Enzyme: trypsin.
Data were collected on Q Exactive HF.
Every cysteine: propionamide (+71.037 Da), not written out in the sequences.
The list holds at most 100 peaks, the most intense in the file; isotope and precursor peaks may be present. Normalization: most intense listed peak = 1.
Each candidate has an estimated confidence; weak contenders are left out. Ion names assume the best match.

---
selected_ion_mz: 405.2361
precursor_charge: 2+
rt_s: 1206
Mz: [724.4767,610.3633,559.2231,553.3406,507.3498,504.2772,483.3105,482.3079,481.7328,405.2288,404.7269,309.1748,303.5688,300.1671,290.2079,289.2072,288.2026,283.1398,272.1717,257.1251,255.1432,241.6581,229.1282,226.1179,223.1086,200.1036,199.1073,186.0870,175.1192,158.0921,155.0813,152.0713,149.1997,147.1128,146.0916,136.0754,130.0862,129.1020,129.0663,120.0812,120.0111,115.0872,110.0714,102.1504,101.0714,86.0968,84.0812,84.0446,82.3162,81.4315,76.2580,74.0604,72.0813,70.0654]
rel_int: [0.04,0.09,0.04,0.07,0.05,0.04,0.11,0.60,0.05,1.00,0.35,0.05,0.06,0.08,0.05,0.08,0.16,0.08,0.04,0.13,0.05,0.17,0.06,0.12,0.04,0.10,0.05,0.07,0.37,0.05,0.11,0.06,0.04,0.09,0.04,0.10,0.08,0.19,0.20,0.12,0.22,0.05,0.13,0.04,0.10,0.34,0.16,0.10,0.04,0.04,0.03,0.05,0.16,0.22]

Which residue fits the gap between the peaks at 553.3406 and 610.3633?
Observed 57.0227, residue mass 57.0215, matched to glycine (G).

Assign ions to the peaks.
175.12 is y1+ +R, 272.17 is y2+ +P, 482.31 is y4+ +PL, 241.66 is y4++, 553.34 is y5+ +A, 610.36 is y6+ +G, 129.07 is b2+ +AG, 200.10 is b3+ +A, 257.13 is b4+ +G, 158.09 is y1-NH3+, 255.14 is y2-NH3+, 101.07 is a2+, 229.13 is a4+, 186.09 is internal GAG, 226.12 is internal GAP, 70.07 is imm P, 86.10 is imm L/I, 483.31 is y4+ 13C

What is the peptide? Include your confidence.
AGAGAPLPR - near certain